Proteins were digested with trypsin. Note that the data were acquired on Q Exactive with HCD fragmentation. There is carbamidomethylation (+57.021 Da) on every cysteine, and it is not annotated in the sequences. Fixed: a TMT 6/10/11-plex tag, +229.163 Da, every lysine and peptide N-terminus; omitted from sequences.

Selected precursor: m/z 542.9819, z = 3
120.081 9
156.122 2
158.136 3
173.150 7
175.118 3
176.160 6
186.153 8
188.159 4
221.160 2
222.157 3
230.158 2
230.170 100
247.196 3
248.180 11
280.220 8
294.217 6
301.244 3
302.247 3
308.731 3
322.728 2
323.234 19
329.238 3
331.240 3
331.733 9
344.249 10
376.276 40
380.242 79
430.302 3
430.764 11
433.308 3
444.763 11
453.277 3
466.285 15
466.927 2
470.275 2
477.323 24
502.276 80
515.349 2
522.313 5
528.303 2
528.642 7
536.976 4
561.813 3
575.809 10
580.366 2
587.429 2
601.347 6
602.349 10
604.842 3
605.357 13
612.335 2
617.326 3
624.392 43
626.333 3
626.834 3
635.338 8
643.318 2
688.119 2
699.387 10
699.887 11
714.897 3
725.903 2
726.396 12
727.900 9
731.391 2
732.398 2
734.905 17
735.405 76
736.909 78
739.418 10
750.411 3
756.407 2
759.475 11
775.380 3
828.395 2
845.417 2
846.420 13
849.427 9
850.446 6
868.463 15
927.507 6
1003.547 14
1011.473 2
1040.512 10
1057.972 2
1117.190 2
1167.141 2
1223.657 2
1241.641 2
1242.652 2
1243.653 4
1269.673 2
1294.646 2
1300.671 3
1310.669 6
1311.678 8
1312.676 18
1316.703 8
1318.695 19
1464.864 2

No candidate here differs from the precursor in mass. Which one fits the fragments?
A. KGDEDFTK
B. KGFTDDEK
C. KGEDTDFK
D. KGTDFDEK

Option A.

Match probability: 99%
Fragment matches:
* 376.276 = y(1)+
* 477.323 = y(2)+
* 624.392 = y(3)+
* 739.418 = y(4)+
* 868.463 = y(5)+
* 1040.512 = y(7)+
* 587.429 = b(1)+
* 294.217 = b(1)++
* 322.728 = b(2)++
* 759.475 = b(3)+
* 380.242 = b(3)++
* 444.763 = b(4)++
* 1003.547 = b(5)+
* 502.276 = b(5)++
* 575.809 = b(6)++
* 626.333 = b(7)++
* 230.158 = y(2)-H2O++
* 850.446 = y(5)-H2O+
* 617.326 = b(7)-H2O++
* 536.976 = p-H2O+++
* 120.081 = Imm-F
* 230.170 = intact tag
* 626.834 = b(7)++ iso1